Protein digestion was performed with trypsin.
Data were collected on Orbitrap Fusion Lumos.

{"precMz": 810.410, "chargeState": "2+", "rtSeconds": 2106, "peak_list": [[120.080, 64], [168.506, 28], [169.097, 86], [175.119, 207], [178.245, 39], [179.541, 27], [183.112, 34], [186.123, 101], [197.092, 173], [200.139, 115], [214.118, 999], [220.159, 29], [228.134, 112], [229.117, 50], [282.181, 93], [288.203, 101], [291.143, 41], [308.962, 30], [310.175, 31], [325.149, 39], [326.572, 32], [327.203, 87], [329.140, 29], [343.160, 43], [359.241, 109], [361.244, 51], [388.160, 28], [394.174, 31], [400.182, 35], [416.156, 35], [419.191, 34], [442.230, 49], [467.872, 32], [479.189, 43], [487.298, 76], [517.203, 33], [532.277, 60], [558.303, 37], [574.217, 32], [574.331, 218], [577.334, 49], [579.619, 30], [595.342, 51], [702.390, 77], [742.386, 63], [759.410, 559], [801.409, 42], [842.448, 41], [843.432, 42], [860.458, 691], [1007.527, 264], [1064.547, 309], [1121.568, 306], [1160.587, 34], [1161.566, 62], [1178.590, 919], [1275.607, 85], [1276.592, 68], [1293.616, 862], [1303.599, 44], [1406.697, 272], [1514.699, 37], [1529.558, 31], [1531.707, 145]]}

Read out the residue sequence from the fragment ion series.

Precursor neutral mass is 1618.805 Da (m/z 810.410, charge state 2+).

The y-ion series, read from the C-terminus, with a start of 19.018 (water plus a proton):
y1 175.119: +156.101 = R
y2 288.203: +113.084 = L/I
y3 359.241: +71.038 = A
y4 487.298: +128.057 = Q
y5 574.331: +87.033 = S
y6 702.390: +128.059 = Q
y7 759.410: +57.020 = G
y8 860.458: +101.048 = T
y9 1007.527: +147.069 = F
y10 1064.547: +57.020 = G
y11 1121.568: +57.021 = G
y12 1178.590: +57.022 = G
y13 1293.616: +115.026 = D
y14 1406.697: +113.081 = L/I
From the last y ion to the whole peptide (MH+): 213.12 = a mass that would fit G + R, or N + V

The b series is read from the N-terminus and starts from a proton (1.007):
b2 214.118: +213.111 = a mass that would fit G + R, or N + V
b3 327.203: +113.085 = L/I
b4 442.230: +115.027 = D

Combined: [gap 213.111]LDGGGFTGQSQALR. These steps give only the mass of each gap. L is written for L/I.

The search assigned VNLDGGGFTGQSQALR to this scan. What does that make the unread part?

Gap 213.111 -> VN (213.111)
Peptide mass: 1618.806 Da (calculated).

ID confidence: 99%
Ions assigned: imm. F = 120.08, y(1) = 175.12, a(2) = 186.12, b(2)-NH3 = 197.09, internal-NL-CO = 200.14, b(2) = 214.12, internal-NL = 228.13, internal-LD = 229.12, y(2) = 288.20, b(3)-NH3 = 310.18, b(3) = 327.20, internal-NLD = 343.16, y(3) = 359.24, internal-NLDG = 400.18, b(4) = 442.23, y(4) = 487.30, y(5) = 574.33, y(6) = 702.39, y(7)-NH3 = 742.39, y(7) = 759.41, precursor-H2O²⁺ = 801.41, y(8)-H2O = 842.45, y(8)-NH3 = 843.43, y(8) = 860.46, y(9) = 1007.53, y(10) = 1064.55, y(11) = 1121.57, y(12)-H2O = 1160.59, y(12)-NH3 = 1161.57, y(12) = 1178.59, y(13)-H2O = 1275.61, y(13)-NH3 = 1276.59, y(13) = 1293.62, y(14) = 1406.70